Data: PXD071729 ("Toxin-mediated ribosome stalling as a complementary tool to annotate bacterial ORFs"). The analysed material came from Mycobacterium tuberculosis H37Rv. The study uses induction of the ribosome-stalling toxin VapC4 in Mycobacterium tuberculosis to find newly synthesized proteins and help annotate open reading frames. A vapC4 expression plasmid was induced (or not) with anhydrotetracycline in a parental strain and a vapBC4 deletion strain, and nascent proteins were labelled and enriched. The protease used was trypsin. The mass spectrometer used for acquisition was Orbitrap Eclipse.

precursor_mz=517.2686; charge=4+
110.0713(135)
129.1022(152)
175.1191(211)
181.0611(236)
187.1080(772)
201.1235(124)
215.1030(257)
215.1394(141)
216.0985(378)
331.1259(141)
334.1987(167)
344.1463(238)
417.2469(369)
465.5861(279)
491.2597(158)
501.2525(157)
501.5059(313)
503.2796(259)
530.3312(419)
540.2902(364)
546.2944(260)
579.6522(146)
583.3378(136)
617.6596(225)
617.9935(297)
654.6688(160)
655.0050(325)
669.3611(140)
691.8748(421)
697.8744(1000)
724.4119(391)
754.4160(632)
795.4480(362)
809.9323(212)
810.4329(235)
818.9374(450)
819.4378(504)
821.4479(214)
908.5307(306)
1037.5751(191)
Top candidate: SQDVELGGDKELAGHILER
Match probability: 0.99
Chemical formula: C87H144N26O32
Monoisotopic mass: 2065.0440 Da
Mass error: +0.6 ppm
Source protein: Conserved protein (Rv3099c, O05777)
Residues: 260-278
Neutral mass: 2065.045 Da
Stretches of unproven order: S1-Q2, G8-D9, L17-E18
Matched peaks:
  697.8744 y13++
  187.1080 internal DV-CO
  754.4160 y14++
  819.4378 y15++ isotope
  818.9374 y15++
  530.3312 y4+
  724.4119 y6+
  216.0985 b2+
  417.2469 y3+
  795.4480 y7+
  908.5307 y8+
  617.9935 y17+++ isotope
  465.5861 y13+++
  546.2944 y15+++
  503.2796 y14+++
  215.1030 internal DV
  344.1463 internal DVE
  810.4329 y15-H2O++ isotope
  617.6596 y17+++
  809.9323 y15-H2O++
  175.1191 y1+
  1037.5751 y9+
  334.1987 y5++
  331.1259 b3+
  669.3611 y12++
  583.3378 y10++
  110.0713 immonium H